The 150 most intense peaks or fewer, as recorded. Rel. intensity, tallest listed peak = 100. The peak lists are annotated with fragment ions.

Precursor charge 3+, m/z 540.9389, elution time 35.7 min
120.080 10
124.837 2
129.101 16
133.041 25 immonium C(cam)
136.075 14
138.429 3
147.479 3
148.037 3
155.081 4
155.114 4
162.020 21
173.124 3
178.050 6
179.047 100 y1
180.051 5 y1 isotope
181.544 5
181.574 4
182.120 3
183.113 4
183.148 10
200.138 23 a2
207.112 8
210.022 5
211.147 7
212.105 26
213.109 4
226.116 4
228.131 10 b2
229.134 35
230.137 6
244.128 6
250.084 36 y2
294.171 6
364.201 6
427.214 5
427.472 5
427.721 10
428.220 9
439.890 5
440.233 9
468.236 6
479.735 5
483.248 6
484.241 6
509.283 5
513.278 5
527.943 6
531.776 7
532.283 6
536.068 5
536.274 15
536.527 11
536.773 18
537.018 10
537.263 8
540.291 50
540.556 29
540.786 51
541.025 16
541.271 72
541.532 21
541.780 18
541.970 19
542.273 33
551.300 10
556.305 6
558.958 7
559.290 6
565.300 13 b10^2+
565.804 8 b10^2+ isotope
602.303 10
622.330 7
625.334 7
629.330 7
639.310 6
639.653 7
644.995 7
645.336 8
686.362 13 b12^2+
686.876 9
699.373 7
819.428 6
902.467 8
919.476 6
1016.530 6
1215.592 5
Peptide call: NLKKC(cam)STSPLLEAC(cam)
Reliability: very likely, 90%
PTMs: carbamidomethylation on C5 and carbamidomethylation on C14 | Elemental formula: C67H117N19O23S2 | Error: -3.8 ppm | Share of listed intensity explained: 22% | Bonds covered: 4 of 13 | Taxon: Homo sapiens | Neutral mass: 1619.795 Da | Residues whose order the peaks leave open: N1-L2, K3-L10, L11-E12

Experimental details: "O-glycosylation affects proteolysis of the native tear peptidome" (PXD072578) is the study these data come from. The biological material was derived from Homo sapiens. Sample conditions: material: tear fluid; extract: endogenous peptides (10 kDa filtrate). Was there a digestion step? No, the peptides were measured without protease treatment. Spectra were acquired by HCD fragmentation; the instrument was Orbitrap Eclipse.